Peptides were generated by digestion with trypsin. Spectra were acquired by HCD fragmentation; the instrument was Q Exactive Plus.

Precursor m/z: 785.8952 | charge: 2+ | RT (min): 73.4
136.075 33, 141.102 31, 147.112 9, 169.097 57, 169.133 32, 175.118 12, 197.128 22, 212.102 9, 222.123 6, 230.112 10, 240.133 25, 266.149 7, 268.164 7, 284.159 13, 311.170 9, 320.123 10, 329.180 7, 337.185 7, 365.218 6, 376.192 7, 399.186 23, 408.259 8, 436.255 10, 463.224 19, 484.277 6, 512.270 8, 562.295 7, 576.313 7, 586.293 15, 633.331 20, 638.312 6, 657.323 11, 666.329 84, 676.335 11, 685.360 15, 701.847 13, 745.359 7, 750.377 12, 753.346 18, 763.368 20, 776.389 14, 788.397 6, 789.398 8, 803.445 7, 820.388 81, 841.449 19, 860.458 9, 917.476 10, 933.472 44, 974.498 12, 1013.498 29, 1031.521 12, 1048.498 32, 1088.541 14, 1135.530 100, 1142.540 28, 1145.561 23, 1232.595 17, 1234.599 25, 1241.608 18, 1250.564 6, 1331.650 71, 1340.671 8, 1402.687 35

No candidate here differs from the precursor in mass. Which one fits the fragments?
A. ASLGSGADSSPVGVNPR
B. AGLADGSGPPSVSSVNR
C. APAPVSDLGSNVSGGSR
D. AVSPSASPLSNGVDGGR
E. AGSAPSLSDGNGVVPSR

C, APAPVSDLGSNVSGGSR. Matches (b and y ions) = 3 for A, 3 for B, 21 for C, 3 for D and 2 for E.

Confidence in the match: 99%
Fragment annotation: 175.118 y1, 376.192 y4, 463.224 y5, 562.295 y6, 676.335 y7, 763.368 y8, 820.388 y9, 933.472 y10, 1048.498 y11, 1135.530 y12, 1234.599 y13, 1331.650 y14, 666.329 y14²⁺, 1402.687 y15, 701.847 y15²⁺, 750.377 y16²⁺, 169.097 b2, 240.133 b3, 337.185 b4, 436.255 b5, 638.312 b7, 745.359 y8-H2O, 657.323 y14-H2O²⁺, 222.123 b3-H2O, 141.102 a2, 408.259 a5, 169.133 int. PV-CO, 197.128 int. PV, 266.149 int. PAP, 268.164 int. APV, 284.159 int. PVS, 365.218 int. PAPV, 399.186 int. PVSD, 512.270 int. PVSDL